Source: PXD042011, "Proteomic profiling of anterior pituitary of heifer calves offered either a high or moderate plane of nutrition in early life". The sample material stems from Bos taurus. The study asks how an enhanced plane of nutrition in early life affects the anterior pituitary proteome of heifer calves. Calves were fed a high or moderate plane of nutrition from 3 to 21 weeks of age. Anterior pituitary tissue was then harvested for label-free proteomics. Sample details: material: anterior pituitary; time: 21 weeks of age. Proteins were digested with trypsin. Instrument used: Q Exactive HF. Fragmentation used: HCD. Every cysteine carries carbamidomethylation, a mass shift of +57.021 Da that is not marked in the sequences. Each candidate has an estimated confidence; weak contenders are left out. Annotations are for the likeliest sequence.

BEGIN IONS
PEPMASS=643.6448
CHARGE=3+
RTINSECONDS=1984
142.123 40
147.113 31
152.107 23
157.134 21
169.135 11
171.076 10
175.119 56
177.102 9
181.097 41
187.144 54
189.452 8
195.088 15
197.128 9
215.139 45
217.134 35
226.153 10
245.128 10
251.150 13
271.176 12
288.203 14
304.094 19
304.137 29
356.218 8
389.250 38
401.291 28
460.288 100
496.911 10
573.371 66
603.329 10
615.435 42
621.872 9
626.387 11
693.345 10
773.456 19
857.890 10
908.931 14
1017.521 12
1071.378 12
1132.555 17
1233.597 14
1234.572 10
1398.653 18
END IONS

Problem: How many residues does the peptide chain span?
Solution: Peptide length = 17 residues.

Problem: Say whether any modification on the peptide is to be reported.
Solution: Negative.

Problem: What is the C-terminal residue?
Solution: Arginine, symbol R.

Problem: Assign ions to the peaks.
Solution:
- y1, 175.119
- a2, 187.144
- b2-H2O, 197.128
- b2, 215.139
- y2-NH3, 271.176
- y2, 288.203
- y3, 389.250
- y4, 460.288
- y5, 573.371
- y7, 773.456
- y15++, 857.890
- y9, 1017.521
- y10, 1132.555
- y11, 1233.597

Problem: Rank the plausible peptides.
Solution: LTSEQHTDDEEALATIR [very strong]

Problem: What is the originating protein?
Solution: Ataxin-10 (ATXN10, Q2TBW0), residues 289 to 305.